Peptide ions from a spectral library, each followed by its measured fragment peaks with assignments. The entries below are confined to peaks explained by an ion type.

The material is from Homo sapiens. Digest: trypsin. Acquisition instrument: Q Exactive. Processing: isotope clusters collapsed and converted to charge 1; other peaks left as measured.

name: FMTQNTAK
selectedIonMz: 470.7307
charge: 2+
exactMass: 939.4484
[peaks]
662.344 <100%> y6+
251.121 <47%> a2+
793.385 <32%> y7+
433.239 <18%> y4+
230.113 <8%> int TQ
319.195 <7%> y3+
561.294 <7%> y5+
279.116 <6%> b2+
416.214 <5%> y4-NH3+
147.112 <5%> y1+
388.189 <5%> y7-H2O++
//
Match confidence: 99%

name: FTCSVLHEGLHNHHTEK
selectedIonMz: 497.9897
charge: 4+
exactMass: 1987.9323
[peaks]
1338.628 <100%> b12+
1740.825 <46%> y15+
1451.708 <42%> y12+
221.128 <36%> a2+
1637.806 <26%> y14+
177.069 <24%> int TC-CO
1841.863 <18%> y16+
1072.524 <17%> y9+
1723.799 <15%> y15-NH3+
1320.614 <13%> b12-H2O+
205.065 <9%> int TC
147.113 <9%> y1+
377.206 <9%> y3+
514.260 <8%> y4+
810.405 <8%> y14-H2O++
251.149 <7%> int LH
651.320 <7%> b6+
765.374 <7%> y6+
249.123 <7%> b2+
767.370 <7%> y13-NH3++
870.922 <7%> y15++
239.114 <7%> int HT
//
Match confidence: 99%

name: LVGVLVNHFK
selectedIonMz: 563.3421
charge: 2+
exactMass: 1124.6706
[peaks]
913.525 <100%> y8+
185.164 <65%> a2+
757.443 <34%> y6+
213.160 <28%> b2+
270.180 <26%> b3+
545.286 <20%> y4+
644.350 <19%> y5+
431.238 <16%> y3+
896.489 <6%> y8-NH3+
//
Match confidence: 99%

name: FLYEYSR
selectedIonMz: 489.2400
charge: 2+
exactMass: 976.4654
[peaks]
717.319 <100%> y5+
233.164 <31%> a2+
554.255 <20%> y4+
425.213 <17%> y3+
830.400 <14%> y6+
293.113 <7%> int YE
261.159 <6%> b2+
265.117 <5%> int YE-CO
408.185 <5%> y3-NH3+
175.118 <5%> y1+
700.293 <3%> y5-NH3+
245.124 <3%> y2-NH3+
536.241 <2%> y4-H2O+
699.305 <2%> y5-H2O+
158.092 <2%> y1-NH3+
//
Match confidence: 99%

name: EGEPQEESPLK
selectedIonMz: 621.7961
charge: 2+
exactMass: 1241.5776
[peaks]
927.475 <100%> y8+
702.357 <24%> y6+
357.248 <12%> y3+
910.452 <10%> y8-NH3+
226.118 <10%> int PQ
147.113 <9%> y1+
444.282 <8%> y4+
830.422 <8%> y7+
169.060 <6%> b2-H2O+
355.160 <6%> int EPQ
573.323 <6%> y5+
187.071 <5%> b2+
298.102 <4%> b3-H2O+
571.234 <2%> int PQEES
316.112 <2%> b3+
520.247 <2%> y9-NH3++
//
Match confidence: 99%